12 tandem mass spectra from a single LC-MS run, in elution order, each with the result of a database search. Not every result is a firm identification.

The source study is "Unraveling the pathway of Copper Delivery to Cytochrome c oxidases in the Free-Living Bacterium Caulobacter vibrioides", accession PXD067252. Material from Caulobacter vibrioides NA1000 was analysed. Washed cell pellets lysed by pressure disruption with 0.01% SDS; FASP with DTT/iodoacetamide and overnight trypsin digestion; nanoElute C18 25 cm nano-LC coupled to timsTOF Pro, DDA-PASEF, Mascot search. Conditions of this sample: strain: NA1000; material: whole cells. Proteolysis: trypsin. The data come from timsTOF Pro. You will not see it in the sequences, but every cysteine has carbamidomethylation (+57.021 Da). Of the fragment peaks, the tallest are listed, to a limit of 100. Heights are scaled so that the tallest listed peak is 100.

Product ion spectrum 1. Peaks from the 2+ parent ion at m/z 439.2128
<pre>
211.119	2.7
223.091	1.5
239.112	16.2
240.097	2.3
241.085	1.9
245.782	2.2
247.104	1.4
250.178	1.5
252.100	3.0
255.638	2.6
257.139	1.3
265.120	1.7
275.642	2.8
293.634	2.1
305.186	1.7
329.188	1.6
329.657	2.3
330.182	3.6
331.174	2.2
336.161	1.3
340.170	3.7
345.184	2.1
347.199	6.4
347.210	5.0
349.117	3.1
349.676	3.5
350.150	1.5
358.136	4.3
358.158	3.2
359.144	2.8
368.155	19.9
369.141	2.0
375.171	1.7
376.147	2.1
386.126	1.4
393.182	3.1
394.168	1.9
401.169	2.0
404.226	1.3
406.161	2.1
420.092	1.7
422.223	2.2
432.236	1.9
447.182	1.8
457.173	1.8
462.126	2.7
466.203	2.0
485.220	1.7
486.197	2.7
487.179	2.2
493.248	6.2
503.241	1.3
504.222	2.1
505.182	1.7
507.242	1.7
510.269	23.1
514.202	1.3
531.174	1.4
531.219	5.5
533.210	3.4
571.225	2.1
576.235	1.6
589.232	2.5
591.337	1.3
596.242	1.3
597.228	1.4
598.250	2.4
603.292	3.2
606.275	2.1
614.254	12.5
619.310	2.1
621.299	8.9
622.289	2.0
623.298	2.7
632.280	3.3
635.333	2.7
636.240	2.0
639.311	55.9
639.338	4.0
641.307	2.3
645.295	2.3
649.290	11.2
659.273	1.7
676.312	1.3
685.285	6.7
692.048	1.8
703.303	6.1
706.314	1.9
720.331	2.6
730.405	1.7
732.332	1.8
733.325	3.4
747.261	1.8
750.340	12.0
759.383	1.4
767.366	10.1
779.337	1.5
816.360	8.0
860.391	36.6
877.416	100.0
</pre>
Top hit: none found

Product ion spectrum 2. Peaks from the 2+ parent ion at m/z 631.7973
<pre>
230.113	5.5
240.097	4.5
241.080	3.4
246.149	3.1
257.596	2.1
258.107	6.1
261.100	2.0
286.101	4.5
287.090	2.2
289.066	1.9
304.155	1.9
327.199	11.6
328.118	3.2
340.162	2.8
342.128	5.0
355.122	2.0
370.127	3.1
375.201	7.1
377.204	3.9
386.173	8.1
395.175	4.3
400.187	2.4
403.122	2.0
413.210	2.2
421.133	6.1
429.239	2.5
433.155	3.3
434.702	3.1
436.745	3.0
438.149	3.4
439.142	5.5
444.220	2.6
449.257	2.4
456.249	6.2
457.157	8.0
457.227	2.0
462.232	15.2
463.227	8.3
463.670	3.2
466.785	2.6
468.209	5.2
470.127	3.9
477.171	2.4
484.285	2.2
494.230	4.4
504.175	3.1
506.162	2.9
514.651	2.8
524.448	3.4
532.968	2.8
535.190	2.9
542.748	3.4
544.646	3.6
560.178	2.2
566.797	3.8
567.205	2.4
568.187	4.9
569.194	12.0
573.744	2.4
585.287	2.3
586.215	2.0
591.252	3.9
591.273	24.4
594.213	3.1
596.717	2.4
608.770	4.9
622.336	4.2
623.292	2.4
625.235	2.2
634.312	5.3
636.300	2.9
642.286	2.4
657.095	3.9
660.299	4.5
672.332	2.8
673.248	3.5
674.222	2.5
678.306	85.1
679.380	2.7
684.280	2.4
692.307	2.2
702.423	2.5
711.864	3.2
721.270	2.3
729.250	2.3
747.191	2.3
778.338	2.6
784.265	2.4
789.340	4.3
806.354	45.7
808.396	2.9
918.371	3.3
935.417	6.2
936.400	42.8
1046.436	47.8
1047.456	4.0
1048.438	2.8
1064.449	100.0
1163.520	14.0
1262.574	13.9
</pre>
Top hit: VVQ(deam)EQSESEAR
ID confidence: 0.55
Runners-up: VVQEQ(deam)SESEAR (confidence 0.25)
Fragment matches (best match):
m/z 375.201: y3
m/z 462.232: y4
m/z 591.273: y5
m/z 678.306: y6
m/z 806.354: y7
m/z 935.417: y8
m/z 468.209: y8(2+)
m/z 1064.449: y9
m/z 1163.520: y10
m/z 457.227: b4
m/z 585.287: b5
m/z 672.332: b6
m/z 444.220: y4-H2O
m/z 660.299: y6-H2O
m/z 789.340: y7-NH3
m/z 395.175: y7-NH3(2+)
m/z 918.371: y8-NH3
m/z 1046.436: y9-H2O
m/z 573.744: y10-NH3(2+)
m/z 623.292: precursor-NH3(2+)
m/z 230.113: internal EQ-CO
m/z 240.097: internal EQ-H2O
m/z 258.107: internal EQ
m/z 433.155: internal SESE

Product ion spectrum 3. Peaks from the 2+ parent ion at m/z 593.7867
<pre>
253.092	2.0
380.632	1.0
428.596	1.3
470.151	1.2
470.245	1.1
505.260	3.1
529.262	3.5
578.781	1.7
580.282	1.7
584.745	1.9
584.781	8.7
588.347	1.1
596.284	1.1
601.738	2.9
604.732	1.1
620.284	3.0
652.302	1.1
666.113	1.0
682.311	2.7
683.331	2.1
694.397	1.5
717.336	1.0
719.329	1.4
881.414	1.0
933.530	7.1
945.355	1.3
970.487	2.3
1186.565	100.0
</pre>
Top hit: ESPRPN(deam)GAAMR
ID confidence: 0.95
Monoisotopic mass: 1185.5561 Da; Taxon: Caulobacter vibrioides
Fragment matches:
m/z 505.260: y5
m/z 620.284: y6
m/z 717.336: y7
m/z 970.487: y9
m/z 529.262: y10(2+)
m/z 470.245: b4
m/z 682.311: b6
m/z 881.414: b9
m/z 584.781: precursor-H2O(2+)
m/z 1186.565: precursor

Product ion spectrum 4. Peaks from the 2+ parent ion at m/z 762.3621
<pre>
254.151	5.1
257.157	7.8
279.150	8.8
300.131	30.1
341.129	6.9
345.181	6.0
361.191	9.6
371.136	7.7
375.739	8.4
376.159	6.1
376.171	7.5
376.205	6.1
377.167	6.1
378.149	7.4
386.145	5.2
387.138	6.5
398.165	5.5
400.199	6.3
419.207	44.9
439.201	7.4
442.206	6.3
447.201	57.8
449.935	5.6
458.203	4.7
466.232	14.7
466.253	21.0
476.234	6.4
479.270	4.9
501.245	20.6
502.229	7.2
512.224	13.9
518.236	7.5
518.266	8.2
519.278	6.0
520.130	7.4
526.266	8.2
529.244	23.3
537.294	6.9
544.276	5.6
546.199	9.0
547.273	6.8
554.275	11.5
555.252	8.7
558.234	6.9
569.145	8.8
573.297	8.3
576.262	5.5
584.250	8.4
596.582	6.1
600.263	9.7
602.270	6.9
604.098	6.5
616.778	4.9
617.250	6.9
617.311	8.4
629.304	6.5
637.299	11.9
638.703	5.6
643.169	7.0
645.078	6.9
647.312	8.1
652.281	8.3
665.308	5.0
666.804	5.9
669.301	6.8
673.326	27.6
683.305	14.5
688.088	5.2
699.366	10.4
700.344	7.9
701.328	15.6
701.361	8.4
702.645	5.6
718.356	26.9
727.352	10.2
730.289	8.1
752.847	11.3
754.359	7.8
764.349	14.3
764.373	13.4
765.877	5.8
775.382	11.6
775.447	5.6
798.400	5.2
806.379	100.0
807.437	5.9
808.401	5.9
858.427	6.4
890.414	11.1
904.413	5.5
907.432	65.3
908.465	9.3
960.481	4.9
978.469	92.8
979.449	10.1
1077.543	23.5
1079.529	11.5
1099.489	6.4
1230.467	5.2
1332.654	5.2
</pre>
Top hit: ANNFVATPAGN(deam)GAYR
ID confidence: 0.65
Fragment matches:
m/z 806.379: y8
m/z 907.432: y9
m/z 978.469: y10
m/z 1077.543: y11
m/z 300.131: b3
m/z 447.201: b4
m/z 617.311: b6
m/z 718.356: b7
m/z 890.414: y9-NH3
m/z 529.244: b5-NH3
m/z 700.344: b7-H2O
m/z 701.328: b7-NH3
m/z 419.207: a4
m/z 361.191: internal NFV

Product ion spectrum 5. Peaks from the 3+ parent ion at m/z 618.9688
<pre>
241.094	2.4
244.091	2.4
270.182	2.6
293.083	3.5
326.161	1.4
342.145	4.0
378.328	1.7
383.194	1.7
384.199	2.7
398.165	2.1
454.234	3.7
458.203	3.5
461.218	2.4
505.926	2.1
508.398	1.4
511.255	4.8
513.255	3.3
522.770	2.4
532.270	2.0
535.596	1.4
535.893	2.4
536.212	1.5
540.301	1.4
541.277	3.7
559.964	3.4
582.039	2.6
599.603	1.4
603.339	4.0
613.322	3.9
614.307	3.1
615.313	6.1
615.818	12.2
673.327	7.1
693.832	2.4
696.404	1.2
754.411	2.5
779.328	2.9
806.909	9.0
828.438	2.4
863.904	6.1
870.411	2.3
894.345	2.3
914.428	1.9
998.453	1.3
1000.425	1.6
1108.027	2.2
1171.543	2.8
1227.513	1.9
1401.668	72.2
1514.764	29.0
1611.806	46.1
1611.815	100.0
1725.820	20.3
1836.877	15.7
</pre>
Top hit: GADPIGN(deam)GQLNREELDR
ID confidence: 0.45
Fragment matches:
m/z 532.270: y4
m/z 522.770: y8(2+)
m/z 615.313: y10(2+)
m/z 1401.668: y12
m/z 1514.764: y13
m/z 1611.806: y14
m/z 244.091: b3
m/z 454.234: b5
m/z 511.255: b6
m/z 914.428: y7-NH3
m/z 383.194: internal DPIG

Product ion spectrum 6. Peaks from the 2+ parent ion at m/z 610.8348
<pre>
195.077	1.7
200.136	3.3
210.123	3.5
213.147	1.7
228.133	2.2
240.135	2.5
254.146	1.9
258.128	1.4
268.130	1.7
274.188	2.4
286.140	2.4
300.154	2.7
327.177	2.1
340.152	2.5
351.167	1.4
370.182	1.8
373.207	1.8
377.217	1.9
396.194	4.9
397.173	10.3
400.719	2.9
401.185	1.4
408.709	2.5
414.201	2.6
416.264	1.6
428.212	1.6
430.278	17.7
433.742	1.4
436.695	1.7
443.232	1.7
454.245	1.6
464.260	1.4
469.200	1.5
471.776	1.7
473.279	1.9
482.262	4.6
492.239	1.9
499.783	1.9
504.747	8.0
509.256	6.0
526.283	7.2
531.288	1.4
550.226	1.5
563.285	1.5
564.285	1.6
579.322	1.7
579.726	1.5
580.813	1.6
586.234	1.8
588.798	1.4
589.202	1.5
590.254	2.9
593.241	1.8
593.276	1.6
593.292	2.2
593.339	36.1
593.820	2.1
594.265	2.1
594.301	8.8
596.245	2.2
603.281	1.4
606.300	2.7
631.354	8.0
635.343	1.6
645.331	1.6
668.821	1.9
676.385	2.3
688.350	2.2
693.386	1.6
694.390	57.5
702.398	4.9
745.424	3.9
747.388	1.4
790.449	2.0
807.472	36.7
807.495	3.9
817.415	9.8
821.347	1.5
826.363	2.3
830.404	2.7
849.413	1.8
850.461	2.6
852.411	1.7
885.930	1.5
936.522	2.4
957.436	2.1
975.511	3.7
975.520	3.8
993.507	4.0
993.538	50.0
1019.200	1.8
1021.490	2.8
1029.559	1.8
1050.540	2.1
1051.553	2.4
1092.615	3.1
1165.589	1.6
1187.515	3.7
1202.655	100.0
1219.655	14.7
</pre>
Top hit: QVGELTYGVVR
ID confidence: 0.99
Monoisotopic mass: 1219.6561 Da; Taxon: Caulobacter vibrioides
Fragment matches:
m/z 274.188: y2
m/z 430.278: y4
m/z 593.339: y5
m/z 694.390: y6
m/z 807.472: y7
m/z 936.522: y8
m/z 993.538: y9
m/z 1092.615: y10
m/z 228.133: b2
m/z 414.201: b4
m/z 676.385: y6-H2O
m/z 790.449: y7-NH3
m/z 975.520: y9-H2O
m/z 210.123: b2-H2O
m/z 268.130: b3-NH3
m/z 396.194: b4-H2O
m/z 397.173: b4-NH3
m/z 830.404: b8-H2O
m/z 200.136: a2
m/z 286.140: internal VGE
m/z 300.154: internal GEL

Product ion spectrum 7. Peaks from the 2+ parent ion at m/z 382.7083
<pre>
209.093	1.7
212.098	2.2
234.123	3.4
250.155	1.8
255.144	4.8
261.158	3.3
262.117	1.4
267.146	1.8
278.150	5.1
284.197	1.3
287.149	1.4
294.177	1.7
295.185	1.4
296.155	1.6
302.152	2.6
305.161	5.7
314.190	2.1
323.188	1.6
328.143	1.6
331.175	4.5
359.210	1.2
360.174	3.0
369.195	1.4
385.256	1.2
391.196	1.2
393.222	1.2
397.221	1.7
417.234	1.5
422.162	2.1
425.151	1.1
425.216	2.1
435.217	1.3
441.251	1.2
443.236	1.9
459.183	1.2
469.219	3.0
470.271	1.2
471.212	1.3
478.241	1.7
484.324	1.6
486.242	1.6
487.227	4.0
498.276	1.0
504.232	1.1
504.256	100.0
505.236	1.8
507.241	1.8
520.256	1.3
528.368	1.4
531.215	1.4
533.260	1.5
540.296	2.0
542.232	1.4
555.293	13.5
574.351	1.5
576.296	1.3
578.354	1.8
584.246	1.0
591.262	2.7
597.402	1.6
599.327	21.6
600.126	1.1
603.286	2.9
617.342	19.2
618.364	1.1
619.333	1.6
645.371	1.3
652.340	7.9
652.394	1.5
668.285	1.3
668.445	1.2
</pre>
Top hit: unknown

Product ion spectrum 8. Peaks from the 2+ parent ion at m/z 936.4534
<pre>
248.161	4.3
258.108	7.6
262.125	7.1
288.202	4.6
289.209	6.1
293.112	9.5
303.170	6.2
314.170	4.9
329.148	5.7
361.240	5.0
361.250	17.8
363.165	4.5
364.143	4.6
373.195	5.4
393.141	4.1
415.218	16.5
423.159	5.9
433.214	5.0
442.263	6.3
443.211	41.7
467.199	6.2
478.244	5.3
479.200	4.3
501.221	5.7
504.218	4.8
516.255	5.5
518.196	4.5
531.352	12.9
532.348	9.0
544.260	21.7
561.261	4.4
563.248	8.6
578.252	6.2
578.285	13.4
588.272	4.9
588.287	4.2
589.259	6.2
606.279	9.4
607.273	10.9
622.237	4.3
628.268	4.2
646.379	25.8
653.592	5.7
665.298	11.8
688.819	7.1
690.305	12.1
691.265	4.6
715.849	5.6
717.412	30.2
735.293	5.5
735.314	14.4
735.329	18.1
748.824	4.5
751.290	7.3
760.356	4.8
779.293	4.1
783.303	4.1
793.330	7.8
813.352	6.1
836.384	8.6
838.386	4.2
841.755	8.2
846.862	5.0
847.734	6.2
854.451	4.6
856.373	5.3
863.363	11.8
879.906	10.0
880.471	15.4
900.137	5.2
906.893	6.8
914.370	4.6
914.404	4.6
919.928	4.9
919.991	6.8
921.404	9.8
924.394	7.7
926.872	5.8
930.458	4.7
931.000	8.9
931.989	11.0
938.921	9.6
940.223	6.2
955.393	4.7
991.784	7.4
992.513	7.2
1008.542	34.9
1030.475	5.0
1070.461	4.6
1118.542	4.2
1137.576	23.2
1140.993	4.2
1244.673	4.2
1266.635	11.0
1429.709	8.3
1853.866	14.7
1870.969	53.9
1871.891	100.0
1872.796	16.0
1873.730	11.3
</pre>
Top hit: LAEEYEQ(deam)QYADGLITK
ID confidence: 0.95
Runners-up: LAEEYEQQ(deam)YADGLITK (confidence 0.05)
Monoisotopic mass: 1870.8836 Da; Taxon: Caulobacter vibrioides
Fragment matches (best match):
m/z 248.161: y2
m/z 361.240: y3
m/z 531.352: y5
m/z 646.379: y6
m/z 717.412: y7
m/z 880.471: y8
m/z 1008.542: y9
m/z 1137.576: y10
m/z 1266.635: y11
m/z 1429.709: y12
m/z 879.906: y15(2+)
m/z 314.170: b3
m/z 443.211: b4
m/z 606.279: b5
m/z 735.314: b6
m/z 588.272: b5-H2O
m/z 415.218: a4
m/z 578.285: a5
m/z 1871.891: precursor
m/z 363.165: internal QYA

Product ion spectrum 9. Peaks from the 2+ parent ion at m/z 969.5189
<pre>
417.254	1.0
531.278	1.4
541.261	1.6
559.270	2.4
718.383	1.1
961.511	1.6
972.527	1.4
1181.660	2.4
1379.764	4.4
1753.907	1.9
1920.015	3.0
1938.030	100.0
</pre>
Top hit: IATGSEPTPLPGVSVDNKR
ID confidence: 0.90
Monoisotopic mass: 1937.0218 Da; Taxon: Caulobacter vibrioides; Cleavage: one end was not made by the enzyme
Fragment matches:
m/z 417.254: y3
m/z 718.383: y6
m/z 1181.660: y11
m/z 1379.764: y13
m/z 1753.907: y17
m/z 559.270: b6
m/z 541.261: b6-H2O
m/z 531.278: a6
m/z 1938.030: precursor

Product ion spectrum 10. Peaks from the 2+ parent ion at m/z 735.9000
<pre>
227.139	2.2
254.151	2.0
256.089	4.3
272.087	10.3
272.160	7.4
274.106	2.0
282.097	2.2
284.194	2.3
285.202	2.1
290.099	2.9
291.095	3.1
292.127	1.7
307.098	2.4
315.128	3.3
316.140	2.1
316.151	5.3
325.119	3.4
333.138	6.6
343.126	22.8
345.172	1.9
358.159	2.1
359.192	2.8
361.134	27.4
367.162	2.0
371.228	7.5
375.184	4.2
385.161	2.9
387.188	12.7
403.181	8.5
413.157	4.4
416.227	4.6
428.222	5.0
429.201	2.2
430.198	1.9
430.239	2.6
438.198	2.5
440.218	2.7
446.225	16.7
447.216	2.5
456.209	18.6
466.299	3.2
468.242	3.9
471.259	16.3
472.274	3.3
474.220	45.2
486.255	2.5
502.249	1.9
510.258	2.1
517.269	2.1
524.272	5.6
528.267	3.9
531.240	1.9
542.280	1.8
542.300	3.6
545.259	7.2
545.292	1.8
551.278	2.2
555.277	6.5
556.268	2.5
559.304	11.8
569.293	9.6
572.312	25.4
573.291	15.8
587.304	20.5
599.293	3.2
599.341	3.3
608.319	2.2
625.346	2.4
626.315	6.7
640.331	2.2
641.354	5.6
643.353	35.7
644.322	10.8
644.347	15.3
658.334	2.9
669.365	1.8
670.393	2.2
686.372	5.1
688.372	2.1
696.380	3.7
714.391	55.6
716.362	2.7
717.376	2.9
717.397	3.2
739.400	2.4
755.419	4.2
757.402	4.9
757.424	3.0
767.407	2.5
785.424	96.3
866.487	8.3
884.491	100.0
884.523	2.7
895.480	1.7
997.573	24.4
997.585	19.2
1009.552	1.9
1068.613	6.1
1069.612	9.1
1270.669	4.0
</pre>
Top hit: ISDSAIVAAATLS(-h2o)NR
ID confidence: 0.75
Runners-up: ISDSAIVAAAT(-h2o)LSNR (confidence 0.10)
Taxon: Caulobacter vibrioides
Fragment matches (best match):
m/z 471.259: y4
m/z 572.312: y5
m/z 643.353: y6
m/z 714.391: y7
m/z 785.424: y8
m/z 884.491: y9
m/z 997.573: y10
m/z 1068.613: y11
m/z 1270.669: y13
m/z 316.151: b3
m/z 403.181: b4
m/z 474.220: b5
m/z 587.304: b6
m/z 686.372: b7
m/z 757.402: b8
m/z 625.346: y6-H2O
m/z 626.315: y6-NH3
m/z 696.380: y7-H2O
m/z 767.407: y8-H2O
m/z 866.487: y9-H2O
m/z 456.209: b5-H2O
m/z 569.293: b6-H2O
m/z 739.400: b8-H2O
m/z 375.184: a4
m/z 446.225: a5
m/z 559.304: a6
m/z 254.151: internal SAI-H2O
m/z 272.087: internal SDS-H2O
m/z 272.160: internal SAI
m/z 284.194: internal AIV
m/z 290.099: internal SDS
m/z 361.134: internal SDSA
m/z 371.228: internal SAIV
m/z 387.188: internal DSAI

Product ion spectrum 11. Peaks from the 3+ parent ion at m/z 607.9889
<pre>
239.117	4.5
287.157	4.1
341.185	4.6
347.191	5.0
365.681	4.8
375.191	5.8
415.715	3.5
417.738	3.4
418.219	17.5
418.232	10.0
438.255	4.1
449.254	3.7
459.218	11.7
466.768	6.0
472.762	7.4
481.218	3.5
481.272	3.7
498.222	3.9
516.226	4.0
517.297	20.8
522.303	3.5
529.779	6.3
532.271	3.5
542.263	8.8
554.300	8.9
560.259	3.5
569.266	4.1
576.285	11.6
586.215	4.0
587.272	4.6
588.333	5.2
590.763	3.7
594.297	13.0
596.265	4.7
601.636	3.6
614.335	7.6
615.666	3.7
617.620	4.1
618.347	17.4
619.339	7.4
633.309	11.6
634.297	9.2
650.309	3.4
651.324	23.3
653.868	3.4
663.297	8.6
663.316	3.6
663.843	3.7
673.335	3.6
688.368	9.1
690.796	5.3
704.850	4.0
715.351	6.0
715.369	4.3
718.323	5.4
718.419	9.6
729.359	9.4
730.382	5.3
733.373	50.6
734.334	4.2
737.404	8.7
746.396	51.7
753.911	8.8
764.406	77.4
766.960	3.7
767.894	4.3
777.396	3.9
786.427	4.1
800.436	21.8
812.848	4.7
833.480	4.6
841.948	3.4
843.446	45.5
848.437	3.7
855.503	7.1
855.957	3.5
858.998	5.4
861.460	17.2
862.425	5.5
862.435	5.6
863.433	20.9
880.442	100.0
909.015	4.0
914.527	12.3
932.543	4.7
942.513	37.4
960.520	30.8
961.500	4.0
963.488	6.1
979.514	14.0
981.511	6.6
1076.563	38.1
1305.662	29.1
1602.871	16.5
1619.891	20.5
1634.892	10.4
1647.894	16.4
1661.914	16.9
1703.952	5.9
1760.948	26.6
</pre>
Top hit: not identified

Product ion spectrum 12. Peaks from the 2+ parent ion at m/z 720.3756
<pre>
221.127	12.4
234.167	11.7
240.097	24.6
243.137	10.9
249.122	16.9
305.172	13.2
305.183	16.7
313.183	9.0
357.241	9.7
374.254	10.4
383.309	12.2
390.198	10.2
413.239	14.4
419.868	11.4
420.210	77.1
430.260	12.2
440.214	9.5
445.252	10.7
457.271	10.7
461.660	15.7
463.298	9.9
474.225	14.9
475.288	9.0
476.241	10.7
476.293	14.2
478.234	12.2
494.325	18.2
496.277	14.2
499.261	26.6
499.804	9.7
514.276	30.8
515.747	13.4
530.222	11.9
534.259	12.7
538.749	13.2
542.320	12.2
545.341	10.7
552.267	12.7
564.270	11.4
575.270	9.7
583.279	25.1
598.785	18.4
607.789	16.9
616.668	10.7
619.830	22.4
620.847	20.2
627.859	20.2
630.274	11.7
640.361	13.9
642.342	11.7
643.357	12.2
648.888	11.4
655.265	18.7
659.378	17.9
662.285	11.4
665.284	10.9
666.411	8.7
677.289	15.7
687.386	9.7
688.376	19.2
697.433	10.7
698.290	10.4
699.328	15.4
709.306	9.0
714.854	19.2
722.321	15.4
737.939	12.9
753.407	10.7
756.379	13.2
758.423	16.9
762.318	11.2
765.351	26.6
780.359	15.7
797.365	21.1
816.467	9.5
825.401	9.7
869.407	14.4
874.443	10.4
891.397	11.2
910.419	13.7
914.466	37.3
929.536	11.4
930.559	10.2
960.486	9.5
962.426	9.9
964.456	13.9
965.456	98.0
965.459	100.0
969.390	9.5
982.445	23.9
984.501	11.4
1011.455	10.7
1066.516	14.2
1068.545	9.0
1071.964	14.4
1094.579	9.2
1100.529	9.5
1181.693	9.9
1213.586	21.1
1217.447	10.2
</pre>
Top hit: LLFTPAVDYN(deam)TGK
ID confidence: 0.98
Monoisotopic mass: 1438.7344 Da; Taxon: Caulobacter vibrioides
Fragment matches:
m/z 305.183: y3
m/z 420.210: y4
m/z 583.279: y5
m/z 698.290: y6
m/z 797.365: y7
m/z 965.456: y9
m/z 1066.516: y10
m/z 1213.586: y11
m/z 475.288: b4
m/z 474.225: y9-H2O(2+)
m/z 598.785: y11-NH3(2+)